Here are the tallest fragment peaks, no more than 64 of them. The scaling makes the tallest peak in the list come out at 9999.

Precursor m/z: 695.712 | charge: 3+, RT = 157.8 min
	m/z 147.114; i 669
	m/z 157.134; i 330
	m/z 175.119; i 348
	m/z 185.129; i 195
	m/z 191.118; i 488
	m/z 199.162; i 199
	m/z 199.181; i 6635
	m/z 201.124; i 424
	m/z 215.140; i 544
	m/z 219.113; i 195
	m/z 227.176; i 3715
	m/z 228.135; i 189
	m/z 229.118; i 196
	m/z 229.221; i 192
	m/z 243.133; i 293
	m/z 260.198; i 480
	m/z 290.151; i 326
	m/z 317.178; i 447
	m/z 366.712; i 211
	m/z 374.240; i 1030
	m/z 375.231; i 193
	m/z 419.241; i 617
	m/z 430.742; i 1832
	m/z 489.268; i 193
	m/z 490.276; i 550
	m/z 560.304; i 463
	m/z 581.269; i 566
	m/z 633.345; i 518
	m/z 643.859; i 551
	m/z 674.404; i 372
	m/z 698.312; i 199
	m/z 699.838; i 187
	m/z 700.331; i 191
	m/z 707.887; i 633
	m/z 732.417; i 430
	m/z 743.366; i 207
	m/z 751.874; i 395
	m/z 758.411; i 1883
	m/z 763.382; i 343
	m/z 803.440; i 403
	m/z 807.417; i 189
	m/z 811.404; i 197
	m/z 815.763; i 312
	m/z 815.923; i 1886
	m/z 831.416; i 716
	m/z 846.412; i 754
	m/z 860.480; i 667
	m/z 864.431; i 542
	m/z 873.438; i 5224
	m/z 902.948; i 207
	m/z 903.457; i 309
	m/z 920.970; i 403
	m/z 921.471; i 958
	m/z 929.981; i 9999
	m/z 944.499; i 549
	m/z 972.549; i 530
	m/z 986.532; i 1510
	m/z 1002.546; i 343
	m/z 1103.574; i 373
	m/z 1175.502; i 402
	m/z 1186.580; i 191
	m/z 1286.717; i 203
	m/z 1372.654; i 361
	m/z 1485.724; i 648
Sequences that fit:
  ILLDDTQSEAARVLADNLK (0.99)
Molecular formula: C89H153N25O32
Matched intensity: 70%
Measured neutral mass: 2084.114 Da
Residues the ladder does not order: S8-L14
Peak labels: 147.11 (y1+); 157.13 (int. LA-CO); 185.13 (int. LA); 199.18 (a2+); 201.12 (int. LD-CO); 227.18 (b2+); 228.14 (int. NL); 229.12 (int. LD); 260.20 (y2+); 374.24 (y3+); 489.27 (y4+); 560.30 (y5+); 643.86 (y12++); 707.89 (y13++); 758.41 (y14++); 807.42 (y15-NH3++); 815.92 (y15++); 864.43 (y16-H2O++); 873.44 (y16++); 920.97 (y17-H2O++); 921.47 (y17-NH3++); 929.98 (y17++); 986.53 (y18++); 1286.72 (y12+)

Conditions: Sample: Mus musculus. Conditions of this sample: material: primary hepatocytes; genotype: liver-specific Cluh knockout. The digestion used trypsin. Fragment spectra were generated by HCD and measured on Q Exactive.